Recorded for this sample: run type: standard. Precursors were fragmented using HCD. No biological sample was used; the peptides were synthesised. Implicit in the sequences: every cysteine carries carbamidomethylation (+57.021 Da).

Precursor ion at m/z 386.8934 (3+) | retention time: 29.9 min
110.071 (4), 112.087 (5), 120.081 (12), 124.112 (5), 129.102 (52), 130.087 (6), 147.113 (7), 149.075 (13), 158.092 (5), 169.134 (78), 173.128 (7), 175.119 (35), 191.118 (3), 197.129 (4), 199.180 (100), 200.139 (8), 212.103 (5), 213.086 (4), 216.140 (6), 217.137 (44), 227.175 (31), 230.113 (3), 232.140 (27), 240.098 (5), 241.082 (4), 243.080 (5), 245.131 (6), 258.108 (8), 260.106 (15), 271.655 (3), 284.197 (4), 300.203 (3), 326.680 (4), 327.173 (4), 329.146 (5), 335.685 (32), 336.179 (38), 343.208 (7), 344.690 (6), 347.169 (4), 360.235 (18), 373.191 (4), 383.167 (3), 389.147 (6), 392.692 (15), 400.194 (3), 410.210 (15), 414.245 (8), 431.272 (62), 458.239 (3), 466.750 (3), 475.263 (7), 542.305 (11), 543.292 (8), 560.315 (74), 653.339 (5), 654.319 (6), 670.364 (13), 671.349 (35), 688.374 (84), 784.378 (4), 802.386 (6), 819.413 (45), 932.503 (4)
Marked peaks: 175.119 [y(1) +R]; 232.140 [y(2) +G]; 360.235 [y(3) +K]; 431.272 [y(4) +A]; 216.140 [y(4)++]; 560.315 [y(5) +E]; 688.374 [y(6) +Q]; 344.690 [y(6)++]; 819.413 [y(7) +M]; 410.210 [y(7)++]; 932.503 [y(8) +L]; 466.750 [y(8)++]; 227.175 [b(2) +LL]; 158.092 [y(1)-NH3]; 343.208 [y(3)-NH3]; 414.245 [y(4)-NH3]; 542.305 [y(5)-H2O]; 543.292 [y(5)-NH3]; 271.655 [y(5)-H2O++]; 670.364 [y(6)-H2O]; 671.349 [y(6)-NH3]; 335.685 [y(6)-H2O++]; 336.179 [y(6)-NH3++]; 802.386 [y(7)-NH3]; 458.239 [y(8)-NH3++]; 199.180 [a(2)]; 200.139 [internal AK]; 217.137 [internal LM-CO]; 230.113 [internal QE-CO]; 240.098 [internal QE-H2O]; 245.131 [internal LM]; 258.108 [internal QE]; 260.106 [internal MQ]; 329.146 [internal QEA]; 373.191 [internal LMQ]; 389.147 [internal MQE]; 112.087 [imm(R-NH3)]
Matches:
1. LLLMQEAKGR 0.99
Elemental formula: C50H91N15O14S; Precursor mass error: -0.6 ppm; Matched intensity: 75%; Bond coverage: 8 of 9